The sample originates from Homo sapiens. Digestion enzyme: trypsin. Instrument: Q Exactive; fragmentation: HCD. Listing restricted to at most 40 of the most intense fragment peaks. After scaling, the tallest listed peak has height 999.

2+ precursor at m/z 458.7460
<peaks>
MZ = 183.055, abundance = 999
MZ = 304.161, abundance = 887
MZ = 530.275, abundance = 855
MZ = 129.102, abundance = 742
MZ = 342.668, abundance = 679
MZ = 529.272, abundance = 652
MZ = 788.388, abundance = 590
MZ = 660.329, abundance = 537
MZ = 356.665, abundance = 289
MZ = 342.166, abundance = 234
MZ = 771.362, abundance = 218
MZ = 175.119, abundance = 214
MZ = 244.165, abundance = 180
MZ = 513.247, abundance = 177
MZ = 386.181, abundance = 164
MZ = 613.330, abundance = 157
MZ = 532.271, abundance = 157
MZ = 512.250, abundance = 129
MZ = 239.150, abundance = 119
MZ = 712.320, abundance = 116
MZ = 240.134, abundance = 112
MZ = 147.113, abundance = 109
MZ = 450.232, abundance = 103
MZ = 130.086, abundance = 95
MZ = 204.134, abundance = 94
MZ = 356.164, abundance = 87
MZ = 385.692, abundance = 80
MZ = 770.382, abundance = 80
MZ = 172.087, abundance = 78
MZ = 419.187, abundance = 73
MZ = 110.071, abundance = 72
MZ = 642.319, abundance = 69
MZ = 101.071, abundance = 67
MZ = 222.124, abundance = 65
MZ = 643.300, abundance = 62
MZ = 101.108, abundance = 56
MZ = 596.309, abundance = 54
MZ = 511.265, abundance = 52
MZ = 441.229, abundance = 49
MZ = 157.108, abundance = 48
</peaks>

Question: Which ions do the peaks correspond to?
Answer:
| m/z | ion |
|---|---|
| 101.07 | imm. Q |
| 101.11 | a_1+ |
| 157.11 | y_1-H2O+ |
| 175.12 | y_1+ |
| 239.15 | b_2-H2O+ |
| 240.13 | b_2-NH3+ |
| 304.16 | y_2+ |
| 385.69 | y_6-H2O++ |
| 386.18 | y_6-NH3++ |
| 419.19 | y_3+ |
| 450.23 | precursor-NH3++ |
| 532.27 | y_4+ |
| 596.31 | b_5-NH3+ |
| 613.33 | b_5+ |
| 642.32 | y_5-H2O+ |
| 643.30 | y_5-NH3+ |
| 660.33 | y_5+ |
| 770.38 | y_6-H2O+ |
| 771.36 | y_6-NH3+ |
| 788.39 | y_6+ |

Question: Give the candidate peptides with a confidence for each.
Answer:
#1 KQQLDER | 99%

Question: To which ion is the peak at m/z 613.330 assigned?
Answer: m/z 613.330 is labelled b_5+, which refers to the first 5 residues (KQQLD), charge 1+.

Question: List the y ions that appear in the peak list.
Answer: y1, y2, y3, y4, y5 and y6.